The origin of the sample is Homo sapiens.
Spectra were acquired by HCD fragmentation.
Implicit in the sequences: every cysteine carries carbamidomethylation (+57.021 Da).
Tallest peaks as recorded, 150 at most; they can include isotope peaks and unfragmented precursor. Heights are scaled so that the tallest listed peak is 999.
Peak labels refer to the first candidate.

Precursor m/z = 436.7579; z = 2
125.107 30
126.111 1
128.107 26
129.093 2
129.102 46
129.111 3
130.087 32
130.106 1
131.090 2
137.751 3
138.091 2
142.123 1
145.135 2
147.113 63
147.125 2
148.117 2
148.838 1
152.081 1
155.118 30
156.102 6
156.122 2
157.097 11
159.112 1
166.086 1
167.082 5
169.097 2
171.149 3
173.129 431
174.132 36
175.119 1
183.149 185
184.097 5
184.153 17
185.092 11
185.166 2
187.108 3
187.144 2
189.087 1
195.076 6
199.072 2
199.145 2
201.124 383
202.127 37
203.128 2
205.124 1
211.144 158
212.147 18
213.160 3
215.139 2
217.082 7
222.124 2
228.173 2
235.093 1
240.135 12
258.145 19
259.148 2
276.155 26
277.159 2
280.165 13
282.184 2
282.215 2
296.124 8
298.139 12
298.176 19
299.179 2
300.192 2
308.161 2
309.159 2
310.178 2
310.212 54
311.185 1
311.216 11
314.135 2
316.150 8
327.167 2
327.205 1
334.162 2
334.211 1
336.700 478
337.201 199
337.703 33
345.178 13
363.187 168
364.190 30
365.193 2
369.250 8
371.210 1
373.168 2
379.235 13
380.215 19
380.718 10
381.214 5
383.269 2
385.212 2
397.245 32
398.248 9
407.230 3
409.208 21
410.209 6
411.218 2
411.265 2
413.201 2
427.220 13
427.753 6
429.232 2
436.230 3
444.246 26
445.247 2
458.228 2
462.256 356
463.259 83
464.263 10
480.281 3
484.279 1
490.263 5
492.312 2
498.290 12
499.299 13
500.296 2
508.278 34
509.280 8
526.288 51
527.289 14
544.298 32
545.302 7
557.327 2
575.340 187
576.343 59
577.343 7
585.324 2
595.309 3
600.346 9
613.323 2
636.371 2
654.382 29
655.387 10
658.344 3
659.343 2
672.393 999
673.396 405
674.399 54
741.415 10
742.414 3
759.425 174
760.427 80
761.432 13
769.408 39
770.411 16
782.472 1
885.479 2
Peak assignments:
ion	m/z
y1-H2O	129.102
y1-NH3	130.087
y1-H2O 13C	130.106
y1-NH3 13C	131.090
y1	147.113
y1 13C	148.117
internal SP-CO	157.097
internal VS-CO	159.112
internal SP-H2O	167.082
internal VS-H2O	169.097
a2	173.129
a2 13C	174.132
internal PL-CO	183.149
internal PL-CO 13C	184.153
internal SP	185.092
internal LV-CO	185.166
internal VS	187.108
internal SE-CO	189.087
internal SE-H2O	199.072
b2	201.124
b2 13C	202.127
b2 13C2	203.128
internal PL	211.144
internal PL 13C	212.147
internal LV	213.160
internal SE	217.082
y2-H2O	258.145
y2-H2O 13C	259.148
y2	276.155
y2 13C	277.159
b3-H2O	280.165
internal LVS-H2O	282.184
internal VSE-H2O	298.139
b3	298.176
b3 13C	299.179
internal LVS	300.192
internal PLV	310.212
internal PLV 13C	311.216
internal VSE	316.150
y6^2	336.700
y6^2 13C	337.201
y6^2 13C2	337.703
y3-H2O	345.178
y3	363.187
y3 13C	364.190
y3 13C2	365.193
y7-H2O^2	371.210
y7^2	380.215
y7^2 13C	380.718
internal SPLV	397.245
internal SPLV 13C	398.248
p-H2O^2	427.753
internal LVSE	429.232
y4-H2O	444.246
y4-H2O 13C	445.247
y4	462.256
y4 13C	463.259
y4 13C2	464.263
internal PLVSE	526.288
internal PLVSE 13C	527.289
y5-H2O	557.327
y5	575.340
y5 13C	576.343
y5 13C2	577.343
y6-H2O	654.382
y6-H2O 13C	655.387
y6	672.393
y6 13C	673.396
y6 13C2	674.399
y7-H2O	741.415
y7-H2O 13C	742.414
y7	759.425
y7 13C	760.427
y7 13C2	761.432
Sequence: ISPLVSEK
Conf.: confident, 99%
Modified residues: none; Formula: C39H69N9O13; Monoisotopic mass: 871.5015 Da; Bonds covered: 7 of 7; Species: Homo sapiens; Order taken from the database: none